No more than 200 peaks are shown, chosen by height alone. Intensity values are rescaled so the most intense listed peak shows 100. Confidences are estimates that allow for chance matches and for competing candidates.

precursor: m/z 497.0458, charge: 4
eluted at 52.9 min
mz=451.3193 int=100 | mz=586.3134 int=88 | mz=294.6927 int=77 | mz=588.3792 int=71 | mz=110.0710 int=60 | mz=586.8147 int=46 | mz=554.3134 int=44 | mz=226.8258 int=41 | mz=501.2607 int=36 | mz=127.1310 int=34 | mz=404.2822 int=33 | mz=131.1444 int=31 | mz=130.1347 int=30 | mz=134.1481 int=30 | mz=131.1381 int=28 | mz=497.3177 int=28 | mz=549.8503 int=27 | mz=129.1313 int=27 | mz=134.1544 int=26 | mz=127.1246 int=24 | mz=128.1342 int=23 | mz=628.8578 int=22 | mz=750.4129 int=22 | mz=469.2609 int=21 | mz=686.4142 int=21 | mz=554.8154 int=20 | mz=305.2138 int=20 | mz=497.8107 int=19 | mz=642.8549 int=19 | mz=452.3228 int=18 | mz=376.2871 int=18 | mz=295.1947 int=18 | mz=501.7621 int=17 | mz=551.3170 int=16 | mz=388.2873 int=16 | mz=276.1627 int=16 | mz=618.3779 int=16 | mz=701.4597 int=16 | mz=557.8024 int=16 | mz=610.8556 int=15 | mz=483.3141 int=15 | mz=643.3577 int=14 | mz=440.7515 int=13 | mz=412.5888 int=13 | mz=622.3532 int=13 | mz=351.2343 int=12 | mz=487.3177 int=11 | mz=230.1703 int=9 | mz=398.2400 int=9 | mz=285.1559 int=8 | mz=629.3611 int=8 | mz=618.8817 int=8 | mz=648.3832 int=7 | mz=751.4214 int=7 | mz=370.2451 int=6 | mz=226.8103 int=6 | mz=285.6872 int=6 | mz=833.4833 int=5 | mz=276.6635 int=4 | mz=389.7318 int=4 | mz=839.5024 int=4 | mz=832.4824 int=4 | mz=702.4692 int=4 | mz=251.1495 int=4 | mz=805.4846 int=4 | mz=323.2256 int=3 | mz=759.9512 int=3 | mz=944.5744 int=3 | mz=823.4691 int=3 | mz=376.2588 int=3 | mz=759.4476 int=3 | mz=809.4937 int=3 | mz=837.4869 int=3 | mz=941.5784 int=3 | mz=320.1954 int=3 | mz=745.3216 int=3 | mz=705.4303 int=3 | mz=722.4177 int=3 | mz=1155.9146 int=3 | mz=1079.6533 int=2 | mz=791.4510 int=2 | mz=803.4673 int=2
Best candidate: (+304.21)-VM(+15.99)AQHGGLGIIHK(+304.21)
Estimated confidence: 0.99
Chemical formula: C76[13C]14H151N21[15N]4O22S; Explained intensity: 74%; Bond coverage: 11 of 12; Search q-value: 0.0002; Source protein: Inosine-5'-monophosphate dehydrogenase (guaB, Q6MLD1); Protein's organism: Bdellovibrio bacteriovorus; Precursor neutral mass: 1984.154 Da
Fragment annotation: y1 at 451.3193; b9++ at 586.3134; y2++ at 294.6927; y2 at 588.3792; immonium H at 110.0710; b9++ M+1 at 586.8147; b7++ at 501.2607; reporter at 127.1310; b1 at 404.2822; reporter at 131.1444; reporter at 130.1347; reporter at 134.1481; reporter at 131.1381; y8++ at 549.8503; reporter at 129.1313; reporter at 134.1544; reporter at 127.1246; reporter at 128.1342; b4 at 750.4129; b4-CH4SO at 686.4142; whole tag at 305.2138; b10++ at 642.8549; y1 M+1 at 452.3228; a1 at 376.2871; y2++ M+1 at 295.1947; b7++ M+1 at 501.7621; b2 at 551.3170; y9++ at 618.3779; y3 at 701.4597; b8++ at 557.8024; b10++ M+1 at 643.3577; y9+++ at 412.5888; b3 at 622.3532; y3++ at 351.2343; b2-CH4SO at 487.3177; internal GGLG at 285.1559; y9++ M+1 at 618.8817; b4 M+1 at 751.4214; y3 M+1 at 702.4692; internal IH at 251.1495; y12-CH4SO++ M+1 at 759.9512; b5-CH4SO at 823.4691; y12-CH4SO++ at 759.4476; a4 at 722.4177; y12++ at 791.4510

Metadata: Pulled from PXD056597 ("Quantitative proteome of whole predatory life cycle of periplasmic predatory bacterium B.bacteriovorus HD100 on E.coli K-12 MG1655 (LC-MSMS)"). Taxonomy: Bdellovibrio bacteriovorus HD100. Sample conditions: strain: HD100 and K-12 MG1655; material: cell pellet; genotype: wild type; medium: Ca/HEPES buffer. Proteolytic enzyme: trypsin. Instrument used: Orbitrap Fusion Lumos.